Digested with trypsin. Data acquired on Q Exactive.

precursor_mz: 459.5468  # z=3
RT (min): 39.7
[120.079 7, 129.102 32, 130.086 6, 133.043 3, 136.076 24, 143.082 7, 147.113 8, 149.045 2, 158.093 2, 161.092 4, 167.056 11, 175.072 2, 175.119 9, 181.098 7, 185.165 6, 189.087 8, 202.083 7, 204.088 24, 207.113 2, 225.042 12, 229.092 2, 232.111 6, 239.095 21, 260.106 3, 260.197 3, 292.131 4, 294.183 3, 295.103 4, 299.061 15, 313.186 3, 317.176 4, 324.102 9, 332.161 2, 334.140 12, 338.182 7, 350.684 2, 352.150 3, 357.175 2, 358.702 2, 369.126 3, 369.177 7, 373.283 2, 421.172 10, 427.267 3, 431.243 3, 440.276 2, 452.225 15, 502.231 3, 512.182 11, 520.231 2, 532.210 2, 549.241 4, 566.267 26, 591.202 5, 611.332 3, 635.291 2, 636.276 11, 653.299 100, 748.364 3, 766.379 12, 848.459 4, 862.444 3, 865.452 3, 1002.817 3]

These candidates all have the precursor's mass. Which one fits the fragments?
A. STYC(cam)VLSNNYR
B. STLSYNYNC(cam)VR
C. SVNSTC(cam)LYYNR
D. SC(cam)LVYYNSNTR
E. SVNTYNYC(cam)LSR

Option A: STYC(cam)VLSNNYR.

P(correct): 99%
Explained peaks: 653.299 (y5); 566.267 (y4); 136.076 (imm. Y); 452.225 (y3); 766.379 (y6); 334.140 (b3-H2O); 512.182 (b4); 636.276 (y5-NH3); 324.102 (int. YC(cam)); 175.119 (y1); 189.087 (b2); 202.083 (int. SN); 338.182 (y2); 232.111 (int. C(cam)V-CO); 161.092 (a2); 549.241 (y4-NH3); 133.043 (imm. C(cam)); 865.452 (y7); 260.106 (int. C(cam)V); 352.150 (b3); 635.291 (y5-H2O); 229.092 (int. NN); 158.093 (y1-NH3)